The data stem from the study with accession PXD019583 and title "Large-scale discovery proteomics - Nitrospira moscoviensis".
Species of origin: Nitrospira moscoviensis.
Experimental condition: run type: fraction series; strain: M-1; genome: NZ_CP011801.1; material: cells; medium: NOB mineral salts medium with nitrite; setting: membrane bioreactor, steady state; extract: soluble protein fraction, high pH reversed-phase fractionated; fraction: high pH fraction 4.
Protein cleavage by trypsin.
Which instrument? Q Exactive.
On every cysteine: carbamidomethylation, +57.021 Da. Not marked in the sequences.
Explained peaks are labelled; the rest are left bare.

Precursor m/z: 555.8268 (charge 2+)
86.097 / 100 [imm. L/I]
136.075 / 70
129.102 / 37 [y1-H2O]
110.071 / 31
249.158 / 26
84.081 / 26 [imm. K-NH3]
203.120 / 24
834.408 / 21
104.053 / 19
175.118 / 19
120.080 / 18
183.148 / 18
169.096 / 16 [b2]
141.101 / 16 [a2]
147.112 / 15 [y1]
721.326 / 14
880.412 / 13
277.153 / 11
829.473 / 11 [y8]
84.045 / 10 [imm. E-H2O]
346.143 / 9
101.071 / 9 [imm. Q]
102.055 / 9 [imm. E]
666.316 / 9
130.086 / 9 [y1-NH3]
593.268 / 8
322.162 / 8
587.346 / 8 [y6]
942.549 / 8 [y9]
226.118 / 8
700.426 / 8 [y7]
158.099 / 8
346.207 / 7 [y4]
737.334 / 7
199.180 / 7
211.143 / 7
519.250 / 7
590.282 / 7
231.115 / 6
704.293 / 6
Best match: APLELLQGAAK
How sure: 99%
Runners-up: none found
PTMs: none
Molecular formula: C50H87N13O15
Precursor mass error: -4.9 ppm
Share of listed intensity explained: 43%
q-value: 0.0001
Species: Nitrospira moscoviensis
Measured neutral mass: 1109.639 Da
Order not shown by the fragments: A1-P2, L6-Q7, G8-A10
Likely interfering peptide: MVDVFASADR, 2+, precursor 555.76. Ions: 175.118 -> y1, 231.115 -> b2, 346.143 -> b3, 519.250 -> y5, 666.316 -> y6, 880.412 -> y8